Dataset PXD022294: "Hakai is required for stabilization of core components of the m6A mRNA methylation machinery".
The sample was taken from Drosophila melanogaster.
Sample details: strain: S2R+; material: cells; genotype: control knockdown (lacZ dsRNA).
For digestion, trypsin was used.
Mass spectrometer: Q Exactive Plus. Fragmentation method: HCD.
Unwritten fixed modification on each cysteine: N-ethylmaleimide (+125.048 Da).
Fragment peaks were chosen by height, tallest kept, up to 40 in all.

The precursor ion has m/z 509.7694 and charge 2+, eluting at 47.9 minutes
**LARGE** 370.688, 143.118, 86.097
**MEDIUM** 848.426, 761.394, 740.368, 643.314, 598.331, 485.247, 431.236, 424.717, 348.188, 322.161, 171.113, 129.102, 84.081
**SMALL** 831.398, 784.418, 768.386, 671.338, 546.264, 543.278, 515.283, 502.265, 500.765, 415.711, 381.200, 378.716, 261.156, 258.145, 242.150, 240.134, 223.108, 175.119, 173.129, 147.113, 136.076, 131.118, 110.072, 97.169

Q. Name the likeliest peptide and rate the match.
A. GLSYLHSNK
Posterior probability: 99%

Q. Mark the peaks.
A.
147.113  y1
261.156  y2
348.188  y3
485.247  y4
598.331  y5
761.394  y6
381.200  y6++
848.426  y7
424.717  y7++
171.113  b2
258.145  b3
129.102  y1-H2O
831.398  y7-NH3
415.711  y7-H2O++
240.134  b3-H2O
740.368  b7-H2O
370.688  b7-H2O++
143.118  a2
500.765  precursor-H2O++
84.081  K-NH3 immonium
86.097  L/I immonium
110.072  H immonium
136.076  Y immonium

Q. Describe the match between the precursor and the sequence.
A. Taking 509.7694 as the calculated m/z, the error equals -0.1 ppm.